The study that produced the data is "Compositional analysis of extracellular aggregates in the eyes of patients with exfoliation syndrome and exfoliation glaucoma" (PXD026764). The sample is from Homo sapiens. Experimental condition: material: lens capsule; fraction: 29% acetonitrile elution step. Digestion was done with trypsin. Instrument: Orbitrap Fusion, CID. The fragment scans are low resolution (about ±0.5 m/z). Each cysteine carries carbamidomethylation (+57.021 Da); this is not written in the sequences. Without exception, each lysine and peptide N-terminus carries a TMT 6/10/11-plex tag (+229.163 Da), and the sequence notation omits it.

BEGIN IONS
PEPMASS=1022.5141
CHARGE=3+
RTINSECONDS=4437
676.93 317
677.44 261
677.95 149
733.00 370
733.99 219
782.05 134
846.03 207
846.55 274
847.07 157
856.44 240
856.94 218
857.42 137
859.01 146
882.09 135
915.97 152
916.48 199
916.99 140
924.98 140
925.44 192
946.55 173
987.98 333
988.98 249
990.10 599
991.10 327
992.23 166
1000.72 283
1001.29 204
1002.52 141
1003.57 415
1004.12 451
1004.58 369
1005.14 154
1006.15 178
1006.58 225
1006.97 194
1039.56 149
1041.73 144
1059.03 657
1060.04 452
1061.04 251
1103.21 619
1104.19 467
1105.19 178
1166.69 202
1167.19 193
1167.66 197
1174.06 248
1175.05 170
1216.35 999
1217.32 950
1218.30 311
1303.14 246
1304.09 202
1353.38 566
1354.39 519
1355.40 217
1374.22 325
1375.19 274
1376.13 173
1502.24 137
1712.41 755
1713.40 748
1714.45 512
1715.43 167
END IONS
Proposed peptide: LQFDGSLIIHPLQAEDAGTYSCGSTR
Conf.: highly likely, 90%
Precursor error: +2.5 ppm
Backbone bonds with an ion: 11 of 25
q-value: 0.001
Protein match: Papilin (PAPLN, O95428)
Location: 957-982
Organism: Homo sapiens
Measured neutral mass: 3064.520 Da
Residues whose order the peaks leave open: L1-D4, G5-L7, P11-L12, G18-R26
Fragment assignments:
1216.35	b9
1217.32	b9 M+1
1712.41	y16
1713.40	y16 M+1
1059.03	y10
1103.21	b8
990.10	b7
1353.38	b10
1354.39	b10 M+1
1104.19	b8 M+1
1060.04	y10 M+1
1004.12	b16(2+)
733.00	b4
987.98	y9
991.10	b7 M+1
1374.22	y13
676.93	b10(2+)
846.55	b13(2+)
1375.19	y13 M+1
988.98	y9 M+1
1174.06	y11
1303.14	y12
856.44	y16(2+)
733.99	b4 M+1
1166.69	y22(2+)
1304.09	y12 M+1
925.44	y17(2+)
946.55	b15(2+)
1175.05	y11 M+1
1039.56	b17(2+)
1502.24	y14
882.09	b14(2+)
782.05	b12(2+)